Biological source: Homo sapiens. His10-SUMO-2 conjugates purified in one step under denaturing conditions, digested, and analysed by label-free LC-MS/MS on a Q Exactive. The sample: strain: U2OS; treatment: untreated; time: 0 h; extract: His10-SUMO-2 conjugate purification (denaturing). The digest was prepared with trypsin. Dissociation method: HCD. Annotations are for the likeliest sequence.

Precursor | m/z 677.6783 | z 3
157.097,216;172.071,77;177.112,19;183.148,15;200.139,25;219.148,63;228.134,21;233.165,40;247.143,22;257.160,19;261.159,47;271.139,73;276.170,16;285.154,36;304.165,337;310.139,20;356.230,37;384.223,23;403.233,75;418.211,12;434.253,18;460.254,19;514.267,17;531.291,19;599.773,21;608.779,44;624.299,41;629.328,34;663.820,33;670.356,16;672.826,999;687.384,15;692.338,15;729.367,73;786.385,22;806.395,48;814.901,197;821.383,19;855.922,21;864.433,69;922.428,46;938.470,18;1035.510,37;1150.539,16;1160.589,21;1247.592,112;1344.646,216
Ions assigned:
  157.10 b1
  172.07 int. GN
  200.14 int. NL-28
  219.15 int. FV-28
  228.13 int. NL
  247.14 int. FV
  271.14 int. VGN
  276.17 a2
  285.15 int. GNL
  304.17 b2
  310.14 int. PPD
  384.22 int. VGNL
  403.23 b3
  418.21 int. FVGN
  434.25 y3
  460.25 b4
  624.30 y10(2+)
  663.82 y11-18(2+)
  670.36 b6-17
  672.83 y11(2+)
  687.38 b6
  692.34 y5
  729.37 y12(2+)
  786.39 y13(2+)
  814.90 y14(2+)
  821.38 y6
  855.92 y15-17(2+)
  864.43 y15(2+)
  922.43 y7
  1035.51 y8
  1150.54 y9
  1247.59 y10
  1344.65 y11
Sequence: [Carbamyl]-LFVGNLPPDITEEEMRK - 0.99
Modifications: carbamylation on the N-terminus
Elemental formula: C89H143N23O29S
Precursor mass error: -0.6 ppm
Intensity explained: 88%
Cleavages seen: 13 of 16
Protein match: Non-POU domain-containing octamer-binding protein (NONO, Q15233)
Location: 76-92
Order not fixed by the main ion series: M15-K17